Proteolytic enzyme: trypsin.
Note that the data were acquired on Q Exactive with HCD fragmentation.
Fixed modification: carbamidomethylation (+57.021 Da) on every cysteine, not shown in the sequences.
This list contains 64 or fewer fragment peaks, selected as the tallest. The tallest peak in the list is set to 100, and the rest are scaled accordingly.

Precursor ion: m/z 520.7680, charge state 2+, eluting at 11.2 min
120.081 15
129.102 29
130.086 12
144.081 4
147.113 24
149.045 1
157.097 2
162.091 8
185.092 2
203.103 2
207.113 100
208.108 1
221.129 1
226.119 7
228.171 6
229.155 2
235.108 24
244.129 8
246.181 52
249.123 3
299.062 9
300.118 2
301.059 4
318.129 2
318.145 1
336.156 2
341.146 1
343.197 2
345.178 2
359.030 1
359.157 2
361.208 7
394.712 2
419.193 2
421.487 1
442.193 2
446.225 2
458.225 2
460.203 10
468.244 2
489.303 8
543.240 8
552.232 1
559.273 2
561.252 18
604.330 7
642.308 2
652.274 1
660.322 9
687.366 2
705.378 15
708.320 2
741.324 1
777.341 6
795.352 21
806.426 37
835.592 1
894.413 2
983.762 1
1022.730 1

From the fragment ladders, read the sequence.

Precursor at m/z 520.7680 and 2+, hence neutral mass 1039.521 Da.

y series, reading in from the C-terminus, initial value water plus a proton (19.018):
y1 147.113: +128.095 = K
y2 246.181: +99.068 = V
y3 361.208: +115.027 = D
y4 489.303: +128.095 = K
y5 604.330: +115.027 = D
y6 705.378: +101.048 = T
y7 806.426: +101.048 = T
MH+ - last y ion: 234.10 = tentatively A + Y, or F + S, or H + P, order unknown

Starting from a proton (1.007), the b series reads from the N-terminus:
b2 235.108: +234.101 = tentatively A + Y, or F + S, or H + P, order unknown
b3 336.156: +101.048 = T
b5 552.232: +216.076 = tentatively D + T, or E + S, order unknown
b7 795.352: +243.120 = tentatively D + K, or G + W, or R + S, order unknown
b8 894.413: +99.061 = V
Final b -> MH+ less water: 128.11 = K

The steps fix [gap 234.101]TTDKDVK, where a mass stands for residues that they leave open.

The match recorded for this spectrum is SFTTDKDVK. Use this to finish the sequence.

SF accounts for the 234.101 gap (calc. 234.100).
Total: 1039.519 Da calculated, 1039.521 Da from the precursor.

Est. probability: 99%
Fragment assignments: 120.08 immonium F, 129.10 y(1)-H2O, 130.09 y(1)-NH3, 147.11 y(1), 185.09 internal-TT-H2O, 203.10 internal-TT, 207.11 a(2), 221.13 internal-FT-CO, 228.17 y(2)-H2O, 229.16 y(2)-NH3, 235.11 b(2), 244.13 internal-DK, 246.18 y(2), 249.12 internal-FT, 300.12 internal-TTD-H2O, 318.13 internal-TTD, 318.15 b(3)-H2O, 336.16 b(3), 343.20 y(3)-H2O, 345.18 internal-TDK, 359.16 internal-DKD, 361.21 y(3), 394.71 y(7)-H2O^2, 419.19 b(4)-H2O, 446.23 internal-TTDK, 458.23 internal-DKDV, 460.20 internal-TDKD, 468.24 y(8)-H2O^2, 489.30 y(4), 552.23 b(5), 604.33 y(5), 687.37 y(6)-H2O, 705.38 y(6), 777.34 b(7)-H2O, 795.35 b(7), 806.43 y(7), 894.41 b(8)